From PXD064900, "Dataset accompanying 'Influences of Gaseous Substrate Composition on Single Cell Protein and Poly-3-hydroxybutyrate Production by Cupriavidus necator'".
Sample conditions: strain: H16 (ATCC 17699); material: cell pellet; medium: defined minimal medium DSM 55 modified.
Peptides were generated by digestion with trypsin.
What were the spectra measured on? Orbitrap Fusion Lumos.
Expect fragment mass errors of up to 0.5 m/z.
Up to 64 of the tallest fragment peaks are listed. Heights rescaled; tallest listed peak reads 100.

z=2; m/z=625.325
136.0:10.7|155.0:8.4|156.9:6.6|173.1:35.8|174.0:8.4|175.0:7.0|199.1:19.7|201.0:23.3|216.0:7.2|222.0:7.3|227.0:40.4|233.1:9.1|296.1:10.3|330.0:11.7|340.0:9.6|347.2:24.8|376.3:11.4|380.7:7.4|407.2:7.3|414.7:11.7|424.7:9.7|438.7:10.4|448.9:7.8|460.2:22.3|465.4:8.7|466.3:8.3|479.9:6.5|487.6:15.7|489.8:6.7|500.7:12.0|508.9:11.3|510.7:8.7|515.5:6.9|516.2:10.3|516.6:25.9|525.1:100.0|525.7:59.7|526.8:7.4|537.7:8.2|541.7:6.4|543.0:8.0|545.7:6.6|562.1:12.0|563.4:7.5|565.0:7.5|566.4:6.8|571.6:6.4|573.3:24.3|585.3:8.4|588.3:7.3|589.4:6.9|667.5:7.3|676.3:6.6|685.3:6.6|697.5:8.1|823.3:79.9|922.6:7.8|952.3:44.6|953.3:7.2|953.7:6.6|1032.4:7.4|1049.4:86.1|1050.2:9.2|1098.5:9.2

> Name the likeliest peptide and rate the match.
#1 TVPESYLLGDR - secure

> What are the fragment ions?
347.2 y3 | 460.2 y4 | 573.3 y5 | 823.3 y7 | 952.3 y8 | 1049.4 y9 | 525.1 y9^2+ | 201.0 b2 | 156.9 y1-H2O | 1032.4 y9-NH3 | 516.2 y9-H2O^2+ | 173.1 a2 | 136.0 immonium Y | 953.3 y8 isotope | 1050.2 y9 isotope

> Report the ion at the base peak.
The ion at m/z 525.1 is y9^2+, corresponding to the last 9 residues (PESYLLGDR), charge 2+.

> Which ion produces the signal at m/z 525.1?
m/z 525.1 is due to y9^2+, that is, the last 9 residues (PESYLLGDR), charge 2+.

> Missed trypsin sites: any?
None present.